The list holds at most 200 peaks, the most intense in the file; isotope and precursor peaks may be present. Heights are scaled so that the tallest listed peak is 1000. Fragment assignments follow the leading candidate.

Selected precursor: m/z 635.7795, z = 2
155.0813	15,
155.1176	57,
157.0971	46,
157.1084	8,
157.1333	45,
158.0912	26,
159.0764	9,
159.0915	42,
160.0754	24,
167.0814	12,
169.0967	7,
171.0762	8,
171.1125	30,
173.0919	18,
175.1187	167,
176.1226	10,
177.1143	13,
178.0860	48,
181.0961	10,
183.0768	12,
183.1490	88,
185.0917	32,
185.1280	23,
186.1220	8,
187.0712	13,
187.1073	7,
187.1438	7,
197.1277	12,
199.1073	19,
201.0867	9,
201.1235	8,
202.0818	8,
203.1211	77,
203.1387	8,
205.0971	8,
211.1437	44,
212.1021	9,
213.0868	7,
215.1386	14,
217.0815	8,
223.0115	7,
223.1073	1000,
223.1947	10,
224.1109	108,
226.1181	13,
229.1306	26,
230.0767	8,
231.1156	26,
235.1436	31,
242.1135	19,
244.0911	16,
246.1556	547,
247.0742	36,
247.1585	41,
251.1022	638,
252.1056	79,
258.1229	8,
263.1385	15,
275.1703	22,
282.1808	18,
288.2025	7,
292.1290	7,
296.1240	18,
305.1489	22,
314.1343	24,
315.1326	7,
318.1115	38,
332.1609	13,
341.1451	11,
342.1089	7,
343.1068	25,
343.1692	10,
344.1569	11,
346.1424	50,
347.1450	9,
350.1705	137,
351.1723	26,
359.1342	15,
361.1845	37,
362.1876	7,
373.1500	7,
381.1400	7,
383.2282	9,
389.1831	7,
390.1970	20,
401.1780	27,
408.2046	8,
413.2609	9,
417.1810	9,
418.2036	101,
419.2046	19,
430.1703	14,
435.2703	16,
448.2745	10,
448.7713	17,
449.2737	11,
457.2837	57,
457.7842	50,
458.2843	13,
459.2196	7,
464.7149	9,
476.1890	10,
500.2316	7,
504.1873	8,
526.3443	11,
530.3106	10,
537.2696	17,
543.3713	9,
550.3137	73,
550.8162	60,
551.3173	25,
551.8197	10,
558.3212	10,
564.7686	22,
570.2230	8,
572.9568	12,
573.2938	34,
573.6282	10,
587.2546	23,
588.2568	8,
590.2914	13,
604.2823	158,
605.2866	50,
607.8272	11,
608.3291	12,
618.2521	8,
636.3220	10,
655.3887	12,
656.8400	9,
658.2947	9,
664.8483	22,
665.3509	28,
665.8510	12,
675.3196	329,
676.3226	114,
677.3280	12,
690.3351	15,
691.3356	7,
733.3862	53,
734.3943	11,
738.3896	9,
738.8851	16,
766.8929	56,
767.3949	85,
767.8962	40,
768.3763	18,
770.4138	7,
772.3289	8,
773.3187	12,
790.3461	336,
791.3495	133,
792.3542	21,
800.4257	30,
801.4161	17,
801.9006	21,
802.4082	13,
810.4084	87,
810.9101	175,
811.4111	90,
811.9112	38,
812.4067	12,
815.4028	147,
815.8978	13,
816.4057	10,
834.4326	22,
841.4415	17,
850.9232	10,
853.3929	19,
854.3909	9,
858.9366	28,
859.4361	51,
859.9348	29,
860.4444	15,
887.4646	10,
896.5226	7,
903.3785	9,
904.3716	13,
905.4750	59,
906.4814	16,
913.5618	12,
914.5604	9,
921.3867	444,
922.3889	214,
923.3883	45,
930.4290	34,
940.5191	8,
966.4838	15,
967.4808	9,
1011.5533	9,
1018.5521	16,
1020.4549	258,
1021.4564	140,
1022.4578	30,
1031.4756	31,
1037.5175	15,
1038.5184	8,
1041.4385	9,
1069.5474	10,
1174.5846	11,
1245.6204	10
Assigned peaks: 175.1187 (y1); 246.1556 (y2); 361.1845 (y3); 418.2036 (y4); 604.2823 (y5); 675.3196 (y6); 790.3461 (y7); 921.3867 (y8); 1020.4549 (y9); 251.1022 (b2); 350.1705 (b3); 157.1084 (y1-H2O); 158.0912 (y1-NH3); 229.1306 (y2-NH3); 343.1692 (y3-H2O); 344.1569 (y3-NH3); 401.1780 (y4-NH3); 587.2546 (y5-NH3); 658.2947 (y6-NH3); 772.3289 (y7-H2O); 773.3187 (y7-NH3); 903.3785 (y8-H2O); 332.1609 (b3-H2O); 223.1073 (a2); 159.0764 (int DA-CO); 187.0712 (int DA); 203.1211 (int VM-CO); 231.1156 (int VM); 235.1436 (int YV-CO); 244.0911 (int GDA); 247.0742 (int MD); 258.1229 (int AW); 263.1385 (int YV); 318.1115 (int MDA); 346.1424 (int VMD); 359.1342 (int WGD); 373.1500 (int DAW); 417.1810 (int VMDA); 430.1703 (int DAWG); 504.1873 (int MDAW); 159.0915 (immonium W); 176.1226 (y1 M+1); 224.1109 (a2 M+1); 247.1585 (y2 M+1); 252.1056 (b2 M+1); 347.1450 (int VMD M+1); 351.1723 (b3 M+1); 362.1876 (y3 M+1); 419.2046 (y4 M+1); 588.2568 (y5-NH3 M+1); 605.2866 (y5 M+1); 676.3226 (y6 M+1); 677.3280 (y6 M+2); 791.3495 (y7 M+1); 792.3542 (y7 M+2); 922.3889 (y8 M+1); 923.3883 (y8 M+2); 1021.4564 (y9 M+1); 1022.4578 (y9 M+2)
Sequence: SYVMDAWGDAR
Chance of being right: 0.99
Mods: none; Molecular formula: C55H79N15O18S; Error: -0.3 ppm; Share of listed intensity explained: 65%; Bond coverage: 9 of 10; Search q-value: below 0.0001; From protein: Saccharopine dehydrogenase, putative (SPO3309, Q5LNA3); Location: 311-321; Neutral mass: 1269.544 Da; Order not shown by the fragments: S1-Y2
Looks chimeric with: GVPIATPVFDGAK (2+), giving 157.0971 (b2); 275.1703 (y3); 390.1970 (y4); 537.2696 (y5); 733.3862 (y7); 834.4326 (y8); 905.4750 (y9); 1018.5521 (y10)

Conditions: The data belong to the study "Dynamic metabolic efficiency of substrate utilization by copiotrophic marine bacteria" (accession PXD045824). The study covers Alteromonas macleodii and Ruegeria pomeroyi DSS-3. Sample conditions: strain: DSS-3; material: cells; medium: glucose + acetate. Protease for the digest: trypsin. The experiment used Orbitrap Fusion as its mass spectrometer.